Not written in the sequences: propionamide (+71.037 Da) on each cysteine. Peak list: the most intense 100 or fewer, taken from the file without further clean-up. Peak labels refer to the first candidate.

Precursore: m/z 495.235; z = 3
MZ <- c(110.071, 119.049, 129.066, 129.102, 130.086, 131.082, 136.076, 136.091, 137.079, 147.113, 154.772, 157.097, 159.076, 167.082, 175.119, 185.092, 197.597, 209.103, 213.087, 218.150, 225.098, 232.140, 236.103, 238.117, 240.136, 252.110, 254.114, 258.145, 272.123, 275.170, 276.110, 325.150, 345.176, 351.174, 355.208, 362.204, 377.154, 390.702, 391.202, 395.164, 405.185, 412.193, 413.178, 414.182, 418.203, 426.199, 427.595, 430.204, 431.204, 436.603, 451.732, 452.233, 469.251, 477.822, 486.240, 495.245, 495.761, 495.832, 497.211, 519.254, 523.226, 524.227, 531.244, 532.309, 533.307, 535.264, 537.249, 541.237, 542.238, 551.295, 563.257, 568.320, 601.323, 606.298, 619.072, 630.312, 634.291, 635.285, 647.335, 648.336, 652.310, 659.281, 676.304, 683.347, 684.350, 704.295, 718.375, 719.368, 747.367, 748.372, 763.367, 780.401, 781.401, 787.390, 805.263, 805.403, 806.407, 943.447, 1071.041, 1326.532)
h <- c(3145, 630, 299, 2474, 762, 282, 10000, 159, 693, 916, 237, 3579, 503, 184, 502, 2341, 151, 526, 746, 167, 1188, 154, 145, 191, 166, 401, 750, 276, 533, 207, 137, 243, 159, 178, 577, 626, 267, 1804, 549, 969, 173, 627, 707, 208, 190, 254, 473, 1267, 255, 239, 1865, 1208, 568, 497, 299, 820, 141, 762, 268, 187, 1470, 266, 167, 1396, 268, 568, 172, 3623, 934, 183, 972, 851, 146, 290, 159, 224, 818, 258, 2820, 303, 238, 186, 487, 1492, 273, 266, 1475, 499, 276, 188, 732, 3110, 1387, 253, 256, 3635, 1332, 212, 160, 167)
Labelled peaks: [(147.113, "y1+ +K"), (218.150, "y2+ +A"), (355.208, "y3+ +H"), (469.251, "y4+ +N"), (568.320, "y5+ +V"), (683.347, "y6+ +D"), (780.401, "y7+ +P"), (390.702, "y7++"), (225.098, "b2+ +HS"), (413.178, "b4+ +ST"), (541.237, "b5+ +Q"), (704.295, "b6+ +Y"), (129.102, "y1-H2O+"), (130.086, "y1-NH3+"), (551.295, "y5-NH3+"), (763.367, "y7-NH3+"), (395.164, "b4-H2O+"), (523.226, "b5-H2O+"), (676.304, "a6+"), (185.092, "internal PD-CO"), (209.103, "internal HA"), (213.087, "internal PD"), (252.110, "internal NH"), (426.199, "internal PDVN"), (563.257, "internal PDVNH"), (634.291, "internal PDVNHA"), (110.071, "immonium H"), (136.076, "immonium Y"), (137.079, "immonium Y M+1"), (391.202, "y7++ M+1"), (414.182, "b4+ M+1"), (524.227, "b5-H2O+ M+1"), (542.238, "b5+ M+1"), (684.350, "y6+ M+1"), (781.401, "y7+ M+1")]
Plausible peptides:
- HSSTQYPDVNHAK | confident
Bonds covered: 10 of 12
Protein: Malate dehydrogenase, cytoplasmic (MDH1, P40925)
Organism: Homo sapiens
Precursor neutral mass: 1482.683 Da
Cleavage: one end was not made by the enzyme

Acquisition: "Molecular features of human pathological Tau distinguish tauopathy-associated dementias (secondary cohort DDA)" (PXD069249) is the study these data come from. The sample was taken from Homo sapiens. The sample: material: brain tissue, Brodmann area 39; extract: sarkosyl-insoluble fraction; clinical group: progressive supranuclear palsy. The sample was digested using trypsin. These are HCD spectra acquired on Q Exactive HF.